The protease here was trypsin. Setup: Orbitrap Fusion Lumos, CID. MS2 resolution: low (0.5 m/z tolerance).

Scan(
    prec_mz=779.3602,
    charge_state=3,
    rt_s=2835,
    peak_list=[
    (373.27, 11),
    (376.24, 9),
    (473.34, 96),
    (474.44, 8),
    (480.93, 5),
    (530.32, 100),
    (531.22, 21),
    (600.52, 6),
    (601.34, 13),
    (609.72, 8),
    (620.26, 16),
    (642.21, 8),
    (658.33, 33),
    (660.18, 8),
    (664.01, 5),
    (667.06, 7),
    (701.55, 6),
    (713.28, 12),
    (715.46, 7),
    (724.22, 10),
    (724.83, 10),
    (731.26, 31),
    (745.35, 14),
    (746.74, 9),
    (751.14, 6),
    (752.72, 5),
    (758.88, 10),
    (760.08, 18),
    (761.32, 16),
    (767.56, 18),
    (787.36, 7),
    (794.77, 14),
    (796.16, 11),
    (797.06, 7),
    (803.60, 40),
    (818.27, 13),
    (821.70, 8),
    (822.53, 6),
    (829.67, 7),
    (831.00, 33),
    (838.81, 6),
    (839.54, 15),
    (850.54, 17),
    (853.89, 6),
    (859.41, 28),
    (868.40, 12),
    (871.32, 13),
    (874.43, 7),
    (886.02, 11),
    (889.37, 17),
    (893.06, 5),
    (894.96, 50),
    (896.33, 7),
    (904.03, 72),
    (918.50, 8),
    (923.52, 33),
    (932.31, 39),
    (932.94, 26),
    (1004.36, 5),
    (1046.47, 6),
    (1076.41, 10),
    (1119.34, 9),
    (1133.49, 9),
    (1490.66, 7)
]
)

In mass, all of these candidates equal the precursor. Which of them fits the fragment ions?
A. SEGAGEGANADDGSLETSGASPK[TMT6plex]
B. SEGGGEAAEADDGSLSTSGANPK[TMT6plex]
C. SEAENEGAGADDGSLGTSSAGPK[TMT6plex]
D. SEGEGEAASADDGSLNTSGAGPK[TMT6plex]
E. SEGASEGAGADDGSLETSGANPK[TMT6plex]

D, namely SEGEGEAASADDGSLNTSGAGPK[TMT6plex].

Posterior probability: 0.99
Fragment matches:
| m/z | ion |
|---|---|
| 376.24 | y1 |
| 473.34 | y2 |
| 530.32 | y3 |
| 601.34 | y4 |
| 658.33 | y5 |
| 745.35 | y6 |
| 373.27 | y6 2+ |
| 480.93 | y8 2+ |
| 667.06 | y12 2+ |
| 724.22 | y13 2+ |
| 760.08 | y14 2+ |
| 803.60 | y15 2+ |
| 838.81 | y16 2+ |
| 874.43 | y17 2+ |
| 660.18 | b7 |
| 731.26 | b8 |
| 818.27 | b9 |
| 889.37 | b10 |
| 1004.36 | b11 |
| 1119.34 | b12 |
| 1490.66 | b16 |
| 796.16 | b17 2+ |
| 868.40 | b19 2+ |
| 904.03 | b20 2+ |
| 932.31 | b21 2+ |
| 715.46 | y13-H2O 2+ |
| 642.21 | b7-H2O |
| 713.28 | b8-H2O |
| 871.32 | b10-H2O |
| 787.36 | b17-H2O 2+ |
| 831.00 | b18-H2O 2+ |
| 859.41 | b19-H2O 2+ |
| 894.96 | b20-H2O 2+ |
| 923.52 | b21-H2O 2+ |
| 474.44 | y2 isotope |
| 531.22 | y3 isotope |